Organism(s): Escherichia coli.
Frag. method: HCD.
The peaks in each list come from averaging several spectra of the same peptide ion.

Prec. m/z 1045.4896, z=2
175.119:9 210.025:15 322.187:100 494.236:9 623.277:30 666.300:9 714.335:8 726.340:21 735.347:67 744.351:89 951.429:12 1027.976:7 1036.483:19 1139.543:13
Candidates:
1. TLLC[Carbamidomethyl]DPPRADRGDEGDFR | 0.90
Elemental formula: C86H136N28O31S; Theoretical neutral mass: 2088.9647 Da; Explained intensity: 85%; Cleavages seen: 6 of 17; Taxon: Escherichia coli; Order not fixed by the main ion series: T1-D5, P6-D10, R11-D13, G15-D16
Fragment ions:
175.119 9 y1
210.025 15 ?
322.187 100 y2
494.236 9 y4
623.277 30 y5
666.300 9 ?
714.335 8 ?
726.340 21 ?
735.347 67 y13-H2O++
744.351 89 y13++
951.429 12 y8
1027.976 7 ?
1036.483 19 parent-H2O++
1139.543 13 b10